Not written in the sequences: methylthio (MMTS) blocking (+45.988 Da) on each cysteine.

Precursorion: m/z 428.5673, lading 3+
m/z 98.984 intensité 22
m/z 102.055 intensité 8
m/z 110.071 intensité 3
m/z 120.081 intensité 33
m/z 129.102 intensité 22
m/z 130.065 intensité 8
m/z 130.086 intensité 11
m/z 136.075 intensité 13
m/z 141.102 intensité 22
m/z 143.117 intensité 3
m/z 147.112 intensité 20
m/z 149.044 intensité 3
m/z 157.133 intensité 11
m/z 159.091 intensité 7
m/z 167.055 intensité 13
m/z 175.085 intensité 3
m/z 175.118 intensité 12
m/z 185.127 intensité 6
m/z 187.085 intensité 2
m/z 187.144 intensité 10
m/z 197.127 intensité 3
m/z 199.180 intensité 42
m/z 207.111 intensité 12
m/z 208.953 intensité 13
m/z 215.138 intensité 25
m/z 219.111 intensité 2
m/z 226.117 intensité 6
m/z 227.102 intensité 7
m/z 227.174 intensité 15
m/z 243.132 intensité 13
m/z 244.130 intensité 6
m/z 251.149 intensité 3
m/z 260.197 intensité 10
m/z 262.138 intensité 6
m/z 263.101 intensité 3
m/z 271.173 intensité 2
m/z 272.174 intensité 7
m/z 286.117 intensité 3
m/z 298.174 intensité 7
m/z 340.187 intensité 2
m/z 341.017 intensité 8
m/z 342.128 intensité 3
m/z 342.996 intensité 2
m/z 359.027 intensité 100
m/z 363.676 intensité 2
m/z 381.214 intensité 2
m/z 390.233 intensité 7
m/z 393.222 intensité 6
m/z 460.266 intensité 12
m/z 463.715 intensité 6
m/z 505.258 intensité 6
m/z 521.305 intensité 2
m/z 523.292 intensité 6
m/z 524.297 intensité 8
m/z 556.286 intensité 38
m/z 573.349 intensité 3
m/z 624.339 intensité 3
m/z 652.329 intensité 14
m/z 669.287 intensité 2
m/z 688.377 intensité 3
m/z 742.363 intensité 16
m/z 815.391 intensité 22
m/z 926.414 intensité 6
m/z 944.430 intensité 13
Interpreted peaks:
ion	m/z
y1 +K	147.112
y2 +D	262.138
y3 +K	390.233
y4 +D	505.258
y5 +F	652.329
y6 +Y	815.391
y7 +E	944.430
b2 +IL	227.174
y1-H2O	129.102
y1-NH3	130.086
y2-H2O	244.130
y7-H2O	926.414
y7-H2O(2+)	463.715
a2	199.180
immonium E	102.055
immonium F	120.081
immonium Y	136.075
Call: ILLEYFDKDK
Est. probability: 99%
Chemical formula: C61H94N12O18 | Error: -0.6 ppm | Backbone bonds with an ion: 8 of 9 | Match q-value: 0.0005 | Protein match: AP-3 complex subunit mu (APM3, P38153) | Location: 99-108 | Protein's organism: Saccharomyces cerevisiae | Measured neutral mass: 1282.680 Da | Residues the ladder does not order: none

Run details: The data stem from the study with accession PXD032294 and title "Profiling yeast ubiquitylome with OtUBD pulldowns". Derived from Saccharomyces cerevisiae. The protease here was trypsin. Mass spectrometer: Q Exactive.